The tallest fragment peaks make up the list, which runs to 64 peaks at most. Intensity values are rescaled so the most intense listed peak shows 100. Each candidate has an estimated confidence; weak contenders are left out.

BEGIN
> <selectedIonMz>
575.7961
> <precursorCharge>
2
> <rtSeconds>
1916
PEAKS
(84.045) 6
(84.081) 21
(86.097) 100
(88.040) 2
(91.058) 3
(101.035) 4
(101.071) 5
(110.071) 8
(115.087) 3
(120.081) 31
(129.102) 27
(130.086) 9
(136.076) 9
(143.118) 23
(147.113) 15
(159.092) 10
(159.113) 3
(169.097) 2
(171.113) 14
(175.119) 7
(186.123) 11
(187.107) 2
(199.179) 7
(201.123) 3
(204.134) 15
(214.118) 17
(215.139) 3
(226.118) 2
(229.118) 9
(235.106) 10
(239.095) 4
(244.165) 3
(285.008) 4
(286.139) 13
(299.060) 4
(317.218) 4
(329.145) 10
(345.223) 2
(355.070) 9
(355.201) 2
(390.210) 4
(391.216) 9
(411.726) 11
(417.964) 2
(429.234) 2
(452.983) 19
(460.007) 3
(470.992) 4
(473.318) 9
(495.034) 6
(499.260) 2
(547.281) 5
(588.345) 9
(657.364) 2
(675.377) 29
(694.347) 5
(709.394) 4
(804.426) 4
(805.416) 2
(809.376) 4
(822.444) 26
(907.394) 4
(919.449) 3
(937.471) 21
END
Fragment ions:
imm L/I: 86.097
imm F: 120.081
y6: 675.377
y1-H2O: 129.102
y7: 822.444
int. IG-CO: 143.118
y8: 937.471
imm K-NH3: 84.081
b2: 214.118
y2: 204.134
y1: 147.113
int. IG: 171.113
a2: 186.123
y7++: 411.726
b3: 329.145
int. FS: 235.106
y4: 473.318
y1-NH3: 130.086
int. LD: 229.118
y5: 588.345
b1: 101.035
y3: 317.218
int. LD-CO: 201.123
y6-H2O: 657.364
y7-NH3: 805.416
y2-NH3: 187.107
imm D: 88.040
Proposed peptide: [+43.0058]-GLDFSDRIGK
P(correct): 99%
Mods: carbamylation on the N-terminus
Molecular formula: C49H79N15O17
Mass error: -0.2 ppm
Source protein: Dynactin subunit 2 (DCTN2, Q13561)
Organism: Homo sapiens
Residues whose order the peaks leave open: none

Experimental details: This sample is of Homo sapiens origin. Conditions of this sample: material: lung tissue; clinical group: adjacent non-tumor lung; method: label-free LC-MS/MS, Q Exactive, basic reversed-phase fractionation; fraction: bRPLC fraction 01. Digestion: trypsin. Fragmentation was done with HCD.